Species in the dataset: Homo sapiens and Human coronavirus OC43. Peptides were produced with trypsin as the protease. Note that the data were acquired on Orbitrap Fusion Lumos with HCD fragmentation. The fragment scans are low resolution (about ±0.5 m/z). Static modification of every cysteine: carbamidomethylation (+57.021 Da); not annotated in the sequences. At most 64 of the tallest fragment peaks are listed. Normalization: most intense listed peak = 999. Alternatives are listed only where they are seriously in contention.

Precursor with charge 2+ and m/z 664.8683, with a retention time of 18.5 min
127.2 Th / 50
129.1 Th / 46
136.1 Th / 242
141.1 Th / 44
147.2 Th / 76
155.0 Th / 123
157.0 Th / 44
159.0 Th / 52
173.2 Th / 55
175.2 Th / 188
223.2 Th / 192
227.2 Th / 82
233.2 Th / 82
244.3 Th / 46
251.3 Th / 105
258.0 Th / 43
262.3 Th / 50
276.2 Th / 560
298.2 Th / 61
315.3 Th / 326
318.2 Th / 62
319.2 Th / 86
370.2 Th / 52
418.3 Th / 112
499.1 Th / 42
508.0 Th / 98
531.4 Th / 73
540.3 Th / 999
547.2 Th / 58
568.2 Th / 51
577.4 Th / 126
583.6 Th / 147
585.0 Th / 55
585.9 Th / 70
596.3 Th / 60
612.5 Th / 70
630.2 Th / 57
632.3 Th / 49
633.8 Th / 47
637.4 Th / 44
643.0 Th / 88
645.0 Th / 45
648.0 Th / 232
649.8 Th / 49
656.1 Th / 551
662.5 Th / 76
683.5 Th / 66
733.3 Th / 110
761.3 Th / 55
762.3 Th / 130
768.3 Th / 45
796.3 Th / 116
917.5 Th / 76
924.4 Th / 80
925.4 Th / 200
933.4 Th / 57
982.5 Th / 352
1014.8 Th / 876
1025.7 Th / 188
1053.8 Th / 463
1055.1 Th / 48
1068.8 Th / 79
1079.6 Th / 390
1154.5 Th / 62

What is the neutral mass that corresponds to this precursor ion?
M = (m/z − 1.00728) × 2 = 1327.722 Da.

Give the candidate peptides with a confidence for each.
ASRPALSLQETR
Confidence: confident

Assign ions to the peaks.
* 141.1 = b2-H2O+
* 159.0 = b2+
* 175.2 = y1+
* 276.2 = y2+
* 298.2 = b3-NH3+
* 315.3 = b3+
* 508.0 = y9++
* 585.9 = y10++
* 596.3 = b6+
* 656.1 = precursor-H2O++
* 683.5 = b7+
* 733.3 = y6+
* 796.3 = b8+
* 917.5 = y8+
* 924.4 = b9+
* 1014.8 = y9+
* 1025.7 = a10+
* 1053.8 = b10+
* 1154.5 = b11+

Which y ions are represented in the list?
y1, y2, y6, y8, y9 and y10.

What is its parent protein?
Mitogen-activated protein kinase kinase kinase 2 (MAP3K2, Q9Y2U5, Homo sapiens), residues 20 to 31.